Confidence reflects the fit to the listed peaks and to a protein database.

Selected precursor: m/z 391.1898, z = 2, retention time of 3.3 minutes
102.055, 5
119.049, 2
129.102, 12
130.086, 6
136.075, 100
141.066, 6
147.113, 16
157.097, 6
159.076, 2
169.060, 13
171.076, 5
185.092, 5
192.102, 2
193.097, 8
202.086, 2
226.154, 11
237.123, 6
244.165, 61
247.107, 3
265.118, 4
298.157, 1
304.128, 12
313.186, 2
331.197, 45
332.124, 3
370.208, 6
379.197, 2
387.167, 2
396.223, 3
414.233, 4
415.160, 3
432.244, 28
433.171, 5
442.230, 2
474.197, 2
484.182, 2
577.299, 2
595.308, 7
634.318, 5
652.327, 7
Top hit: EGYTSPK
Match confidence: 99%
Chemical formula: C34H52N8O13
Precursor error: -0.4 ppm
Explained intensity: 86%
Bonds covered: 6 of 6
Precursor neutral mass: 780.365 Da
Residues whose order the peaks leave open: none
Labelled peaks: 136.075 (immonium Y), 244.165 (y2+), 331.197 (y3+), 432.244 (y4+), 147.113 (y1+), 169.060 (b2-H2O+), 129.102 (y1-H2O+), 226.154 (y2-H2O+), 595.308 (y5+), 652.327 (y6+), 130.086 (y1-NH3+), 237.123 (int(YT-CO)), 157.097 (int(SP-CO)), 634.318 (y6-H2O+), 433.171 (b4-H2O+), 102.055 (a1+), 185.092 (int(SP)), 265.118 (int(YT)), 414.233 (y4-H2O+), 247.107 (int(YT-H2O)), 332.124 (b3-H2O+), 313.186 (y3-H2O+), 159.076 (a2+), 577.299 (y5-H2O+), 298.157 (y5++)

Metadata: enzyme=trypsin. Instrument used: Orbitrap Fusion Lumos.